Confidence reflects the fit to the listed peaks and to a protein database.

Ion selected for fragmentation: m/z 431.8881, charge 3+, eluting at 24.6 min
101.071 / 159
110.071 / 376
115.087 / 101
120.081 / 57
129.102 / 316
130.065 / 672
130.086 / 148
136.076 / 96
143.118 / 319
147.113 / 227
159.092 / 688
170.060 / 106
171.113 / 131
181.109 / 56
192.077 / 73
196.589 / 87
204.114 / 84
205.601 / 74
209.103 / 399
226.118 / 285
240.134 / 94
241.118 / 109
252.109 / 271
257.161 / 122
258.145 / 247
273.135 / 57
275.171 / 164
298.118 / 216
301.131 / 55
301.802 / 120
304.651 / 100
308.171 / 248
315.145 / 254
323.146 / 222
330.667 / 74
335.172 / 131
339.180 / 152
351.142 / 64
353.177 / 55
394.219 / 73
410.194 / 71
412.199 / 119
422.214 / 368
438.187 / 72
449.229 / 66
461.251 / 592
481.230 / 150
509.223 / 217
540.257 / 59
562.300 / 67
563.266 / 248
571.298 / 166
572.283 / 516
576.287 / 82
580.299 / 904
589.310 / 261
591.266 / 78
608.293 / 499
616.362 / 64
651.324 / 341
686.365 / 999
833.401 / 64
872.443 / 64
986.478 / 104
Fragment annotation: y5 = 686.365, a5 = 580.299, Imm-W = 159.092, y3 = 461.251, y4-NH3 = 572.283, b5 = 608.293, internal AH = 209.103, Imm-H = 110.071, b4 = 422.214, a2 = 143.118, y1-H2O = 129.102, internal PQ = 226.118, internal HN = 252.109, y4 = 589.310, internal QW = 315.145, b3 = 308.171, y2-NH3 = 258.145, y1 = 147.113, internal AHN = 323.146, internal AHNW = 509.223, y4-H2O = 571.298, y2 = 275.171, Imm-Q = 101.071, y1-NH3 = 130.086, b2 = 171.113, y5-NH3 2+ = 335.172, y2-H2O = 257.161, internal WPQ = 412.199, y7 = 986.478, b5 2+ = 304.651, b5-NH3 = 591.266, a4 = 394.219, internal HNW = 438.187, b7 = 833.401, y6 = 872.443, internal PQWQ = 540.257, internal NW-CO = 273.135, internal AH-CO = 181.109, b6 2+ = 353.177, internal NW = 301.131
Likeliest peptide: VAHNWPQWQK
ID confidence: 0.99
Chemical formula: C61H84N18O14
Theoretical neutral mass: 1292.6414 Da
Matched intensity: 76%
Protein: Carboxylic ester hydrolase (SMACR_05717, A0A8S8ZU46)
Location: 533-542
Taxon: Sordaria macrospora

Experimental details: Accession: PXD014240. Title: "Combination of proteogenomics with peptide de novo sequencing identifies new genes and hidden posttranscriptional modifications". Sample: Sordaria macrospora. Sample conditions: strain: R19027 (wild type); genotype: wild type; genome: PRJNA391581; material: mycelium; time: 7 days; medium: BMM liquid medium; method: trypsin digestion, pH 8. Enzymatic digestion was performed using trypsin.